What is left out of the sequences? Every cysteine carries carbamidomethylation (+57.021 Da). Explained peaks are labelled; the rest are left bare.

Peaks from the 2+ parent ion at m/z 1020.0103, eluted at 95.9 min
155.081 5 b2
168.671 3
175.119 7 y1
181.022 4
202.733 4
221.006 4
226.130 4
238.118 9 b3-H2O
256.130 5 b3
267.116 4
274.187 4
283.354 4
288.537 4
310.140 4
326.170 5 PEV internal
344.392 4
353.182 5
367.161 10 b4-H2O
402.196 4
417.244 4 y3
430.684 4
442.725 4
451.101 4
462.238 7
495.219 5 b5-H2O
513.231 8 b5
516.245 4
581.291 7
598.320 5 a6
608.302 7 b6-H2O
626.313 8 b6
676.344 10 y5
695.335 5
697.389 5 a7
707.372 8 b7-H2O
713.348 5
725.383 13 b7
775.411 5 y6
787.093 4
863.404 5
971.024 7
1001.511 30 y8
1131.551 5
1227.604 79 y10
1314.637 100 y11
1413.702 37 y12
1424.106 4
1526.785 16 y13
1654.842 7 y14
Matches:
1. GPTEQLVSPEPEVCVLER (prob. 99%)
Modified residues: only the fixed ones
Chemical formula: C87H143N23O31S
Share of listed intensity explained: 77%
Residues whose order the peaks leave open: G1-P2, P9-E10, P11-E12, C14-V15, L16-E17

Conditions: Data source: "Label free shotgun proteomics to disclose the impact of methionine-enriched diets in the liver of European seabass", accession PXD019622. The sample material stems from Dicentrarchus labrax. Recorded for this sample: material: liver; time: 85 days of feeding. Enzyme used for proteolysis: trypsin. The measurements were made on Q Exactive.